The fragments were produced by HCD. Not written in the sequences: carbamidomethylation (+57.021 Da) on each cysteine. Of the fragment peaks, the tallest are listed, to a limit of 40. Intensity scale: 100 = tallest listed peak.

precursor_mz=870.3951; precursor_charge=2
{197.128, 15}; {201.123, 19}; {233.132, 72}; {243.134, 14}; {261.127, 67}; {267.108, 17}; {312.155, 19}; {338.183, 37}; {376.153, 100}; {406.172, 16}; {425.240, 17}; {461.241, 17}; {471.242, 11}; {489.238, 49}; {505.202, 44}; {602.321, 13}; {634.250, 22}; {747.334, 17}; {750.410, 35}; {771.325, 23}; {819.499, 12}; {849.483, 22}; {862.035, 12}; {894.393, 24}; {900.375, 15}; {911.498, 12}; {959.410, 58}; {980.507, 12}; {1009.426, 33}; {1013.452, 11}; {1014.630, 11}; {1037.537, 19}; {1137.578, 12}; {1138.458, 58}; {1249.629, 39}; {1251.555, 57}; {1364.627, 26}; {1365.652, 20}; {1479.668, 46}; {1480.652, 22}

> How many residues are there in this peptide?
14 residues long.

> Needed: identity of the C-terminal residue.
Y, tyrosine.

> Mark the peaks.
505.202	y4
634.250	y5
747.334	y6
894.393	y7
1009.426	y8
1138.458	y9
1251.555	y10
1364.627	y11
1479.668	y12
261.127	b2
376.153	b3
489.238	b4
602.321	b5
197.128	b2-CH4SO
312.155	b3-CH4SO
425.240	b4-CH4SO
233.132	a2
461.241	a4
243.134	internal-LE
267.108	internal-EH
471.242	internal-DLLE

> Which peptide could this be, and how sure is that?
M[Oxidation]LDLLEDFLEHEGY
P(correct): 0.99

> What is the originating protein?
Chromodomain-helicase-DNA-binding protein 4 (CHD4, Q14839), residues 1078 to 1091.